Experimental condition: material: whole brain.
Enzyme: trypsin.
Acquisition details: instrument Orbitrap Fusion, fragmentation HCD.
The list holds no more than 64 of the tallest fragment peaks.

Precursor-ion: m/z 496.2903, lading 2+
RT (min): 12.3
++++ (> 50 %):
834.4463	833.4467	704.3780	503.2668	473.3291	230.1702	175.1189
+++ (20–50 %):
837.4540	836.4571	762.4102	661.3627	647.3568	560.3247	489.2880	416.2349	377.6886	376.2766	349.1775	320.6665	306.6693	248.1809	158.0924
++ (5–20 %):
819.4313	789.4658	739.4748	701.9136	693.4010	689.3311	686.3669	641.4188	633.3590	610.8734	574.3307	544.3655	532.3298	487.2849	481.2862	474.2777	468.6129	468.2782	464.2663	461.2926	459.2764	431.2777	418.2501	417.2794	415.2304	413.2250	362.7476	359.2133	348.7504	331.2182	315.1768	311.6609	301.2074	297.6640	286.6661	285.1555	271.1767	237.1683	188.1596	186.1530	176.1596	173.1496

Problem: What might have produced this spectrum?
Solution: [TMT6plex]-TSAASGLR (very strong, 99%)

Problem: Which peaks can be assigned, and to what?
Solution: 230.17 [cleaved tag], 175.12 [y1], 704.38 [b6], 560.32 [b4], 489.29 [b3], 158.09 [y1-NH3], 647.36 [b5], 661.36 [y7], 331.22 [b1], 686.37 [b6-H2O], 418.25 [b2], 487.28 [p-H2O++], 415.23 [y4-NH3], 271.18 [y2-NH3], 574.33 [y6], 532.33 [a4], 461.29 [a3]

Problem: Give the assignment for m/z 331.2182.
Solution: m/z 331.2182 = b1; the first residue (T), charge 1+.

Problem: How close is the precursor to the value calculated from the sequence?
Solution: The calculated value is m/z 496.2903, and the resulting error is -0.1 ppm.